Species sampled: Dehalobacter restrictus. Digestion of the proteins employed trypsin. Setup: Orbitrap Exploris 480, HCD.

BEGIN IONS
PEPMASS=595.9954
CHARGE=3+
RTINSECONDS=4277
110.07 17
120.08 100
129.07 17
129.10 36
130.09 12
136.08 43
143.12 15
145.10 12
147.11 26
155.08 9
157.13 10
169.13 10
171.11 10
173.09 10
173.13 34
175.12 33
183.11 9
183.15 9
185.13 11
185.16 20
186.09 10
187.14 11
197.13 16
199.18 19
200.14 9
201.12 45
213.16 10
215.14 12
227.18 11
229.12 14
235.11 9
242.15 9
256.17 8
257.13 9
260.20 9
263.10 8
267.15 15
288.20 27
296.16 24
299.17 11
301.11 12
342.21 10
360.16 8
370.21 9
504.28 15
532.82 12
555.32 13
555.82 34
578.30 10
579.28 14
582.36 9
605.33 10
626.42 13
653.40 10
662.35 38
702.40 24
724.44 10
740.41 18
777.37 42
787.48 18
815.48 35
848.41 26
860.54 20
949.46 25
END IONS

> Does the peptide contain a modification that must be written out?
Yes (deamidation on N13).

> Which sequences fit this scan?
  AGAGLVLAALTAN(+0.98)GTSEIR (confidence 99%)

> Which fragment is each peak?
b2 (129.07) | y1 (175.12) | internal GAG (186.09) | internal AGL (242.15) | internal LAA (256.17) | b4 (257.13) | y2 (288.20) | internal GAGL (299.17) | a5 (342.21) | b5 (370.21) | y4 (504.28) | b7 (582.36) | y5 (605.33) | b8 (653.40) | y6 (662.35) | b9 (724.44) | y7 (777.37) | y8 (848.41) | y9 (949.46)

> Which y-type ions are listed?
y1, y2, y4, y5, y6, y7, y8 and y9.

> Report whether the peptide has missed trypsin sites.
Missed sites: 0.